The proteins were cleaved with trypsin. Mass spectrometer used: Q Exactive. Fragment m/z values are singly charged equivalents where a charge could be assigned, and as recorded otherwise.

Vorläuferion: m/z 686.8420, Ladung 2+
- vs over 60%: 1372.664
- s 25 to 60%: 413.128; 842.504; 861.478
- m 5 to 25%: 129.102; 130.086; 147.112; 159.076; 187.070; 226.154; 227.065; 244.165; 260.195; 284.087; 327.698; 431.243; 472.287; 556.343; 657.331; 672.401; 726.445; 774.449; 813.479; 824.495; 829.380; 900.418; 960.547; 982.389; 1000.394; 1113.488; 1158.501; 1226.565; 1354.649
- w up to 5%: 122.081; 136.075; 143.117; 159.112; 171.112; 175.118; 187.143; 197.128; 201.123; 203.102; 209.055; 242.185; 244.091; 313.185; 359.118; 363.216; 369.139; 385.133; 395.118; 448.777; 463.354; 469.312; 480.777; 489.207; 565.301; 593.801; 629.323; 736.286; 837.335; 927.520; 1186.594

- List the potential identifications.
  DAGDSNSGLSPKPK (confidence 0.99)

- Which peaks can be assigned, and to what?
  129.102  y1-H2O
130.086  y1-NH3
147.112  y1
159.076  a2
187.070  b2
226.154  y2-H2O
244.091  b3
244.165  y2
313.185  internal SPK
359.118  b4
469.312  y4
556.343  y5
593.801  y12^2
629.323  y13^2
726.445  y7
813.479  y8
927.520  y9
1186.594  y12
1226.565  b13
1372.664  precursor

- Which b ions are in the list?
  b2, b3, b4 and b13.